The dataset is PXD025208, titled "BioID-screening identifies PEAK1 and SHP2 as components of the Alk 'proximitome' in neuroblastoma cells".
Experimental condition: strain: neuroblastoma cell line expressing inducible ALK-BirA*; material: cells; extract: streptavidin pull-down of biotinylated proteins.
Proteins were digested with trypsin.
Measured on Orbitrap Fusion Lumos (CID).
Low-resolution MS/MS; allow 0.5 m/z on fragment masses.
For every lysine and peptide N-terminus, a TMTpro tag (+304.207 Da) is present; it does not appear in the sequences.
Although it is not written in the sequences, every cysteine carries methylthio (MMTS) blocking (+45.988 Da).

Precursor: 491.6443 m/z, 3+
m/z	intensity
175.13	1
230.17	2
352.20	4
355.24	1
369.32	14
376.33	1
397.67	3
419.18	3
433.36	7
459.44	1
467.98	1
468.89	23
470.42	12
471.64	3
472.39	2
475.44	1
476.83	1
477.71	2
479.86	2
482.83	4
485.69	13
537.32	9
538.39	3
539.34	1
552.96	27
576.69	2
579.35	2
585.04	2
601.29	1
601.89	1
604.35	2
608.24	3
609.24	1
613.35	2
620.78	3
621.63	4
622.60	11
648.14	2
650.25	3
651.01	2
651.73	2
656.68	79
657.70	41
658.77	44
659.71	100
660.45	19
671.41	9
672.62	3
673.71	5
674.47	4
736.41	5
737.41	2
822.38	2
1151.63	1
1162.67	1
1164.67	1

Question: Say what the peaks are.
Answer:
552.96,b6 2+
468.89,b4 2+
485.69,precursor-H2O 3+
537.32,y5
433.36,b3 2+
736.41,y8
352.20,y3-NH3
538.39,y5 isotope
397.67,b2 2+
650.25,b8 2+
608.24,y6
609.24,y6 isotope

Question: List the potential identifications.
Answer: {"KGAAPAPPR": "99%"}

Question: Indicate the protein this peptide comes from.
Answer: Treacle protein (TCOF1, Q13428), residues 449 to 457.